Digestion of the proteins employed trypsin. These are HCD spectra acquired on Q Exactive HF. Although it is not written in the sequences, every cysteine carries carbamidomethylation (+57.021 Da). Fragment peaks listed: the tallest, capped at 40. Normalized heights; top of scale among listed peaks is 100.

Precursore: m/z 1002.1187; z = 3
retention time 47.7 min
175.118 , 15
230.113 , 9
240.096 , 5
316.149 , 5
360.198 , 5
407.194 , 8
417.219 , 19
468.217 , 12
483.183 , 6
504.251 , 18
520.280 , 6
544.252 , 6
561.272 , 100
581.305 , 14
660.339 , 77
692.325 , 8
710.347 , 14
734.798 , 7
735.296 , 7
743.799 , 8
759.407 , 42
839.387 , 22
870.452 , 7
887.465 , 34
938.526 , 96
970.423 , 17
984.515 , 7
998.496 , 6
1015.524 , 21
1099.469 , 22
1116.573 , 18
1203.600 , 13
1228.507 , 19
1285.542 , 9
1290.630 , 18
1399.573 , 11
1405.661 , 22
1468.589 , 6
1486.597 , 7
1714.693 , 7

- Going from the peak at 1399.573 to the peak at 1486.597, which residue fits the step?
  They sit 87.024 apart, and that matches serine (S) (residue mass 87.032).

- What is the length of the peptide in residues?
  Peptide length = 29 residues.

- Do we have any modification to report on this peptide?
  No modification to report.

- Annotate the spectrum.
  - 175.118: y(1)+
- 230.113: int(TQ)
- 316.149: int(SLD)
- 360.198: y(3)+
- 417.219: y(4)+
- 468.217: b(5)+
- 504.251: y(5)+
- 561.272: y(6)+
- 581.305: b(6)+
- 660.339: y(7)+
- 710.347: b(7)+
- 734.798: b(14)-H2O++
- 735.296: b(14)-NH3++
- 743.799: b(14)++
- 759.407: y(8)+
- 839.387: b(8)+
- 887.465: y(9)+
- 970.423: b(9)+
- 998.496: y(10)-NH3+
- 1015.524: y(10)+
- 1099.469: b(10)+
- 1116.573: y(11)+
- 1203.600: y(12)+
- 1228.507: b(11)+
- 1285.542: b(12)+
- 1290.630: y(13)+
- 1399.573: b(13)+
- 1405.661: y(14)+
- 1468.589: b(14)-H2O+
- 1486.597: b(14)+

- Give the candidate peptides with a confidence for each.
  * ATSAHLEEMEEGNSLDSSTQQVVGSGGQR	0.99

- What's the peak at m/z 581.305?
  The peak at m/z 581.305 is assigned to b(6)+, which represents the first 6 residues (ATSAHL), charge 1+.

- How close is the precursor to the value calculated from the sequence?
  The error is -4.4 ppm relative to the theoretical m/z of 1002.1231.